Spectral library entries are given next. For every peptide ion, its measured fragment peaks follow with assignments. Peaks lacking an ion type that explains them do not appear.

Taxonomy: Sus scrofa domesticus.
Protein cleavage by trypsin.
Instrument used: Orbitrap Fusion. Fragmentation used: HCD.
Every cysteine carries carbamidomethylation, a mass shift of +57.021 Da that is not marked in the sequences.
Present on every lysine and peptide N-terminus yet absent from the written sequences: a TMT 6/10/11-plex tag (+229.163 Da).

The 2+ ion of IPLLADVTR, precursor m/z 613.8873
158.092	4	y1-NH3
175.119	20	y1
230.170	100	cleaved tag
259.140	7	y2-NH3
276.166	4	y2
300.155	3	internal-LAD
315.259	43	a1
324.228	6	internal-PLL
343.254	39	b1
358.209	1	y3-NH3
375.235	31	y3
395.265	3	internal-PLLA
473.237	2	y4-NH3
490.260	3	y4
510.292	10	internal-PLLAD
525.396	1	a3
553.391	7	b3
561.299	2	y5
609.360	2	internal-PLLADV
666.475	6	b4
674.380	5	y6
737.512	2	b5
787.466	4	y7
852.538	14	b6
866.507	3	y8-H2O
867.496	3	y8-NH3
884.518	74	y8
951.605	2	b7
Reliability: high

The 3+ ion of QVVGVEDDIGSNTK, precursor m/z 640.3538
102.055	9	imm E
230.170	100	cleaved tag
287.181	6	y3-H2O++
358.229	28	b1
359.211	6	y5-H2O++
376.276	55	y1
457.297	33	b2
477.323	36	y2
556.366	44	b3
574.339	7	y3-NH3
591.367	18	y3
613.386	75	b4
661.369	11	y4-NH3
678.399	22	y4
684.460	19	a5
712.455	59	b5
717.406	10	y5-H2O
718.394	21	y5-NH3
735.419	64	y5
841.499	8	b6
956.525	12	b7
1071.551	65	b8
Reliability: high

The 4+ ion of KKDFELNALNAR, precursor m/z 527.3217
102.055	7	imm E
120.081	14	imm F
158.092	24	y1-NH3
175.119	50	y1
229.129	7	y2-NH3
230.170	100	cleaved tag
246.156	14	y2
299.172	6	internal-LNA
343.172	11	y3-NH3
353.909	93	b3+++
360.198	17	y3
402.932	8	b4+++
445.946	63	b5+++
473.284	23	y4
483.641	15	b6+++
521.654	20	b7+++
521.986	38	b7+++ 13C
523.066	9	precursor-NH3++++
530.359	24	b3++
544.320	35	y5
603.894	10	b4++
658.362	30	y6
668.414	17	b5++
724.955	12	b6++
771.445	16	y7
781.977	15	b7++
1047.554	9	y9
Reliability: high

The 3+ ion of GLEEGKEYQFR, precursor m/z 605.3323
101.071	13	imm Q
102.055	11	imm E
112.087	6	imm R-NH3
120.080	24	imm F
136.075	27	imm Y
158.092	12	y1-NH3
175.118	60	y1
230.169	100	cleaved tag
287.192	13	b1
305.159	8	y2-NH3
322.186	8	y2
400.275	18	b2
529.318	22	b3
536.823	21	b6++
578.818	21	y7++
601.344	63	b7++
613.309	27	y4
658.357	17	b4
682.874	10	b8++
715.379	8	b5
742.349	10	y5
746.903	19	b9++
747.407	34	b9++ 13C
Reliability: high